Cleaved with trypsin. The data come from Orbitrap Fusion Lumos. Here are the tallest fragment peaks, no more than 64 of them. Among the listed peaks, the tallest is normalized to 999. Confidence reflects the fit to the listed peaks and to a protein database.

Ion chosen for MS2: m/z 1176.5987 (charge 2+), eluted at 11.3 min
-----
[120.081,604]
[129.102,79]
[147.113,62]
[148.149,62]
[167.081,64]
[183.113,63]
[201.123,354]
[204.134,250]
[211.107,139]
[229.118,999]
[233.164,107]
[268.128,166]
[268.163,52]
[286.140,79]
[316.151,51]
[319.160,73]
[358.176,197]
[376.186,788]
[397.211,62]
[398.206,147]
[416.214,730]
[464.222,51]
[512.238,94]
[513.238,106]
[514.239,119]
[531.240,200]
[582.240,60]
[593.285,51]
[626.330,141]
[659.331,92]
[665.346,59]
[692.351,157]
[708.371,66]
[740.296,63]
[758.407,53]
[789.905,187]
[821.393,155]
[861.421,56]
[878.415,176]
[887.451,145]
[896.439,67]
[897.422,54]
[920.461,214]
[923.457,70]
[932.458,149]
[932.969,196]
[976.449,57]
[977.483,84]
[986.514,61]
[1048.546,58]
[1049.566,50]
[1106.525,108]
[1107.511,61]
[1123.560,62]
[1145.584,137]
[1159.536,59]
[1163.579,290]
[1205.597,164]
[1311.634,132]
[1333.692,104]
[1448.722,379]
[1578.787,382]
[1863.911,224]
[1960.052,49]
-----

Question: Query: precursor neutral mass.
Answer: Taking the proton mass 1.00728 off the m/z and then multiplying by 2 gives 2351.183 Da.

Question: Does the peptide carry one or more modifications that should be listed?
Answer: No reportable modification.

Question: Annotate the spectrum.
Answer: 120.08 [immonium F], 129.10 [y_1-H2O], 147.11 [y_1], 201.12 [a_2], 204.13 [y_2], 211.11 [b_2-H2O], 229.12 [b_2], 268.13 [internal-PST-H2O], 268.16 [internal-PGL], 286.14 [internal-PST], 319.16 [y_3], 358.18 [b_3-H2O], 376.19 [b_3], 398.21 [y_4-H2O], 416.21 [y_4], 531.24 [y_5], 593.29 [internal-PGLGMH], 659.33 [y_6], 758.41 [y_7], 789.91 [y_15^2], 887.45 [y_8], 923.46 [y_18-H2O^2], 932.46 [y_18^2], 986.51 [y_9], 1123.56 [y_10], 1311.63 [y_12], 1578.79 [y_15], 1863.91 [y_18]

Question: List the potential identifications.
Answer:
  EVFLPSTPGLGMHVEVKDPDGK: 0.99

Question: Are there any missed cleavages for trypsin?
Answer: Yes, 1: after K17.

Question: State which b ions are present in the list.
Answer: b2 and b3.

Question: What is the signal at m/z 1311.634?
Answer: m/z 1311.634: y_12, the last 12 residues (GMHVEVKDPDGK), charge 1+.

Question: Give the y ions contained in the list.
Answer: y1, y2, y3, y4, y5, y6, y7, y8, y9, y10, y12, y15 and y18.